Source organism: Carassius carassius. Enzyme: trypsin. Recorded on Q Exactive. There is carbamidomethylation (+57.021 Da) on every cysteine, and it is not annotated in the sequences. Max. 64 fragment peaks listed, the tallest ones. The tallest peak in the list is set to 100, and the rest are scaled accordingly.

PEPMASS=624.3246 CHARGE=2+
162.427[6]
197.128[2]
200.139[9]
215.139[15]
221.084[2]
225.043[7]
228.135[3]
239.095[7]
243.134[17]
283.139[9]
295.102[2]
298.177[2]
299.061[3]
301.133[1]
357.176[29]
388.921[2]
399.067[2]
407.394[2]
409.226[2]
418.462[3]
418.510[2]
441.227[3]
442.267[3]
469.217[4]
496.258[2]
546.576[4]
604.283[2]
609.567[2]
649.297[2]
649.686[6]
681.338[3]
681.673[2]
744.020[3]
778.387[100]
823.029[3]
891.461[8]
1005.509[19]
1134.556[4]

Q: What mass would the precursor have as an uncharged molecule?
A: It comes to 1246.635 Da, via (m/z − 1.00728) × 2.

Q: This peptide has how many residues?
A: Length: 10 residues.

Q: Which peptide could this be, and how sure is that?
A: {"LENLPANWYK": 0.99}

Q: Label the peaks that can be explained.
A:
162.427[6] n/a
197.128[2] n/a
200.139[9] internal NL-CO
215.139[15] a2
221.084[2] n/a
225.043[7] n/a
228.135[3] internal NL
239.095[7] n/a
243.134[17] b2
283.139[9] internal PAN
295.102[2] n/a
298.177[2] n/a
299.061[3] n/a
301.133[1] n/a
357.176[29] b3
388.921[2] n/a
399.067[2] n/a
407.394[2] n/a
409.226[2] n/a
418.462[3] n/a
418.510[2] n/a
441.227[3] n/a
442.267[3] n/a
469.217[4] internal PANW
496.258[2] y3
546.576[4] n/a
604.283[2] n/a
609.567[2] n/a
649.297[2] n/a
649.686[6] n/a
681.338[3] y5
681.673[2] n/a
744.020[3] n/a
778.387[100] y6
823.029[3] n/a
891.461[8] y7
1005.509[19] y8
1134.556[4] y9

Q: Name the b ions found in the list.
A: b2 and b3.